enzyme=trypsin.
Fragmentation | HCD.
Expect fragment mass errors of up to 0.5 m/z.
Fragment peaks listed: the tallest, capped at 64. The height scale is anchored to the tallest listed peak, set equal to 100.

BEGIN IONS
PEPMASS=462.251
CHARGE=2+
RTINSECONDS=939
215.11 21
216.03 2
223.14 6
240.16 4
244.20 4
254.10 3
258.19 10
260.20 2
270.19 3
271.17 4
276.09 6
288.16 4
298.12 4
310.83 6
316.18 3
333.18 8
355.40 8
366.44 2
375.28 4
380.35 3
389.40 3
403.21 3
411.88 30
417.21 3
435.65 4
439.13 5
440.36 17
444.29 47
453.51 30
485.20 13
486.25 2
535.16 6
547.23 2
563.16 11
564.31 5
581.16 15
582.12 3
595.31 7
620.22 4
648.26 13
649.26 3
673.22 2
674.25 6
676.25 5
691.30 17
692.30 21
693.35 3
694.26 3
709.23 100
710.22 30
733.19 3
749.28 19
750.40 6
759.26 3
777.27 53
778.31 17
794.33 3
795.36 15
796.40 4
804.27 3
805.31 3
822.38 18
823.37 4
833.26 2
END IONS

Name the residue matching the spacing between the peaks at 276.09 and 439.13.
For a gap of 163.04, the match is tyrosine (Y), with residue mass 163.06.

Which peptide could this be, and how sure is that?
TLNRYEK
Conf.: firm
Could also be: none

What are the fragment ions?
y5 709.23
b6 777.27
p-H2O++ 453.51
y5 13C 710.22
y6++ 411.88
y5-NH3 692.30
b2 215.11
a6 749.28
y6 822.38
b6 13C 778.31
y5-H2O 691.30
b5 648.26
b4 485.20
y5++ 355.40
y4 595.31
y2 276.09
y3 439.13
y6 13C 823.37
y5-NH3 13C 693.35
b5 13C 649.26
b6-H2O 759.26
b4 13C 486.25

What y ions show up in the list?
y2, y3, y4, y5 and y6.